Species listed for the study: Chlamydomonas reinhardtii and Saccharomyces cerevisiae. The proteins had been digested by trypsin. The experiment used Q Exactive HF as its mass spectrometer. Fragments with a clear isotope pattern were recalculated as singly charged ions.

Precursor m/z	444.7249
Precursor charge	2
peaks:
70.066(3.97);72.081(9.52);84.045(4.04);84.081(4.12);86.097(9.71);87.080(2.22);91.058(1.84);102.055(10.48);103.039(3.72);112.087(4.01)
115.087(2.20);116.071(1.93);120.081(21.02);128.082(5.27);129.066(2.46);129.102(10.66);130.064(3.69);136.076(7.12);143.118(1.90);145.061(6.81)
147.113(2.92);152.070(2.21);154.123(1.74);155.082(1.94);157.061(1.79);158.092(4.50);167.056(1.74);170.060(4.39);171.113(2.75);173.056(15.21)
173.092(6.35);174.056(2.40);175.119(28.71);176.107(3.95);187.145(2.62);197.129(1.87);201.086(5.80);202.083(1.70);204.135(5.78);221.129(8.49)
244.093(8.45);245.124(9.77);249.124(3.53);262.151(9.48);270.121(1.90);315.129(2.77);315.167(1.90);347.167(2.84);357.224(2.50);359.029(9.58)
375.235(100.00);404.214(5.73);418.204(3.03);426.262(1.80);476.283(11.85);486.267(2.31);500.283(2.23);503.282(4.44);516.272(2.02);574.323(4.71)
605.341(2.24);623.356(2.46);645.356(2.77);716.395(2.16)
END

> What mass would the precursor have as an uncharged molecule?
Taking the proton mass 1.00728 off the m/z and then multiplying by 2 gives 887.435 Da.

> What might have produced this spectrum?
[Carbamyl]-EAAAVAEGK
Confidence in the match: 0.90

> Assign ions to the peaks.
147.11 = y1, 204.14 = y2, 404.21 = y4, 503.28 = y5, 574.32 = y6, 645.36 = y7, 716.40 = y8, 173.06 = b1, 244.09 = b2, 315.13 = b3, 129.10 = y1-H2O, 315.17 = y3-H2O, 145.06 = a1, 72.08 = immonium V, 84.05 = immonium E-H2O, 84.08 = immonium K-NH3, 102.06 = immonium E

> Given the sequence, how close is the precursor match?
The theoretical m/z is 444.7247, which gives an error of +0.4 ppm.